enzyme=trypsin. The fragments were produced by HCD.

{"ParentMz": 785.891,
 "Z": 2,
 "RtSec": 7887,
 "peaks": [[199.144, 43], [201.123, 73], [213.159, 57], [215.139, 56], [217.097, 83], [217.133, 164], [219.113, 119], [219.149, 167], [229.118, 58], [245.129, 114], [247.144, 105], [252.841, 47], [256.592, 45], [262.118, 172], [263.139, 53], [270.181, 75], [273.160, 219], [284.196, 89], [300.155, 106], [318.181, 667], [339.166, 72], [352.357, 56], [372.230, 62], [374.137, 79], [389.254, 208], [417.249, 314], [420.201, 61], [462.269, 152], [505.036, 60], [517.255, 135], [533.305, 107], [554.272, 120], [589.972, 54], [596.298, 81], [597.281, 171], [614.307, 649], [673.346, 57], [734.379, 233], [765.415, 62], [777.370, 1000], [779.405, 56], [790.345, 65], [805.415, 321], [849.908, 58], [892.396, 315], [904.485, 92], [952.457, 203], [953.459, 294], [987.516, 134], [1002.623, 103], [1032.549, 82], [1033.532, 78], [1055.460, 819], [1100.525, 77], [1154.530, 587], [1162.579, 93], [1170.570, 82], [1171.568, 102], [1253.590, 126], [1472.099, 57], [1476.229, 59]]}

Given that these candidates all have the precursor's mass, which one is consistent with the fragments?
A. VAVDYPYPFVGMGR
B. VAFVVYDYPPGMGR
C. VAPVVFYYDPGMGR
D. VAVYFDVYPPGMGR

Answer: B
The b and y ions that match come to 2 for A, 10 for B, 2 for C and 5 for D.

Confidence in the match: 99%
Matched peaks: 420.20 [y4], 517.26 [y5], 614.31 [y6], 777.37 [y7], 892.40 [y8], 1055.46 [y9], 1154.53 [y10], 1253.59 [y11], 318.18 [b3], 417.25 [b4], 597.28 [y6-NH3], 389.25 [a4], 199.14 [VV internal], 219.11 [AF internal], 219.15 [FV-CO internal], 247.14 [FV internal], 263.14 [VY internal]